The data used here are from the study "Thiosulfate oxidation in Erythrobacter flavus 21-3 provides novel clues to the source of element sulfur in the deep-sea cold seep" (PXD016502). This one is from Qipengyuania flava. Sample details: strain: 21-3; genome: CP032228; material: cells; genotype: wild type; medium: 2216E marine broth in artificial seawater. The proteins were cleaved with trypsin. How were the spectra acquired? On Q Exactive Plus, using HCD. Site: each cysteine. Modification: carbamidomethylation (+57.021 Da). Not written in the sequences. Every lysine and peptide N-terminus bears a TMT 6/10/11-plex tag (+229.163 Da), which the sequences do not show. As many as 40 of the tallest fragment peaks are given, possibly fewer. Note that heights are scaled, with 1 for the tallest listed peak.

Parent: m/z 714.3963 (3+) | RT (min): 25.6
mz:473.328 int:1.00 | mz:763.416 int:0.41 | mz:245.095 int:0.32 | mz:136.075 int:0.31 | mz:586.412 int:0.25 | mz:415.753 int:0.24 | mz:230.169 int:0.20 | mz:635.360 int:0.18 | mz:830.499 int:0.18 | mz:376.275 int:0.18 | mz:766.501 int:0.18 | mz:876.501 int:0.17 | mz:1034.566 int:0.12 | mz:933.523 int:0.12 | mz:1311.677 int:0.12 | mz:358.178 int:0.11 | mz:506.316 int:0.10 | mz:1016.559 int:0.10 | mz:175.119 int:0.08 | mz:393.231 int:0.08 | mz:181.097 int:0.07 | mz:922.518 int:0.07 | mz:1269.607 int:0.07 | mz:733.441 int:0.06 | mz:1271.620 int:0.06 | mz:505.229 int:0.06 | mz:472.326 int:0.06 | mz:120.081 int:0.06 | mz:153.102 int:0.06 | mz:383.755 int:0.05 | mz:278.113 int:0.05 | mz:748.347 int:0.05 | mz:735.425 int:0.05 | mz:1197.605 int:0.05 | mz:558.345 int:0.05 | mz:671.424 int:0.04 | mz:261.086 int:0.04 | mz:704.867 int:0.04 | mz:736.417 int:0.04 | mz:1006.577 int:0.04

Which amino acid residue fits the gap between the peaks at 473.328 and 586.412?
The separation is 113.084, consistent with leucine or isoleucine (L/I) at residue mass 113.084.

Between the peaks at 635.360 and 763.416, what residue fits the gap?
The spacing comes out at 128.056. That corresponds to glutamine (Q), residue mass 128.059.

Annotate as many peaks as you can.
136.075 [imm(Y)], 230.169 [cleaved tag], 245.095 [internal PM(ox)], 278.113 [internal YN], 358.178 [internal PM(ox)L], 376.275 [y1], 383.755 [y5-CH4SO²⁺], 393.231 [b1], 415.753 [y5²⁺], 473.328 [y2], 506.316 [b2], 586.412 [y3], 635.360 [b3], 733.441 [y4], 735.425 [a4], 763.416 [b4], 766.501 [y5-CH4SO], 830.499 [y5], 876.501 [b5], 933.523 [b6], 1006.577 [a7], 1016.559 [b7-H2O], 1034.566 [b7], 1311.677 [b9]

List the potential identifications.
YLEQIGTYNPM(ox)LPK
Est. probability: 0.99

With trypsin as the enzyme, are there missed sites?
Missed sites: 0.

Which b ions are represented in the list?
b1, b2, b3, b4, b5, b6, b7 and b9.

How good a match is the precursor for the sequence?
Calculated m/z 714.3954 implies an error of +1.2 ppm.